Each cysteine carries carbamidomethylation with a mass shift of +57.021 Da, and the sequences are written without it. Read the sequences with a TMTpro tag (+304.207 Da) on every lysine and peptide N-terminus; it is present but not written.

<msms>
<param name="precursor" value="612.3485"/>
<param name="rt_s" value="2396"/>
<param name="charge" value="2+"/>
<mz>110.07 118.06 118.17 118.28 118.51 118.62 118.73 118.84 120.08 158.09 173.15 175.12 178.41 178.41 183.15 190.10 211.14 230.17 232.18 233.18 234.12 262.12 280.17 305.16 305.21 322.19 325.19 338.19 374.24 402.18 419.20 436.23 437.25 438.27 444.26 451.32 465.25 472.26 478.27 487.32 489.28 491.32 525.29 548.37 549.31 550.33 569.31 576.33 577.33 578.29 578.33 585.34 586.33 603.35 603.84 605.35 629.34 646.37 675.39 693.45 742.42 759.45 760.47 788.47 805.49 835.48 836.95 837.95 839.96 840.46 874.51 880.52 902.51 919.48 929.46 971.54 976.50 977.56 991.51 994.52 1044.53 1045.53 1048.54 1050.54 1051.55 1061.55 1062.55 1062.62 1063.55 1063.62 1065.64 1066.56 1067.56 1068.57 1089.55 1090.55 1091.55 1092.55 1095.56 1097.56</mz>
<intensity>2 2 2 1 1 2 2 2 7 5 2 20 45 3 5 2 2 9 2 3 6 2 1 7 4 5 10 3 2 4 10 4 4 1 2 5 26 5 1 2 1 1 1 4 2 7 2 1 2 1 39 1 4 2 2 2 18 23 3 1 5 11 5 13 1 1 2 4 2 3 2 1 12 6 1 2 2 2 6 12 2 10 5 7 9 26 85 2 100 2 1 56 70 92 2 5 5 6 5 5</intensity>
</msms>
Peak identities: 175.12 (y1 +R), 322.19 (y2 +F), 436.23 (y3 +N), 549.31 (y4 +L), 646.37 (y5 +P), 759.45 (y6 +L), 465.25 (b1 +C), 578.33 (b2 +L), 788.47 (b4 +PL), 902.51 (b5 +N), 158.09 (y1-NH3), 305.16 (y2-NH3), 419.20 (y3-NH3), 629.34 (y5-NH3), 742.42 (y6-NH3), 437.25 (a1), 550.33 (a2), 760.47 (a4), 874.51 (a5), 603.35 (parent-H2O 2+), 603.84 (parent-NH3 2+), 325.19 (internal-PLN), 438.27 (internal-LPLN), 472.26 (internal-PLNF), 120.08 (F immonium), 305.21 (tag ion)
Putative peptide: CLPLNFR
Confidence in the match: secure, 99%
Modified residues: only the fixed ones | Error: +0.6 ppm | Residues whose order the peaks leave open: none

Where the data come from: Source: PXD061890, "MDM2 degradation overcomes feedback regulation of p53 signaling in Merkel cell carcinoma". Organism(s): Homo sapiens. The protein sample was treated with trypsin for digestion. Data were collected with HCD fragmentation on Orbitrap Fusion Lumos.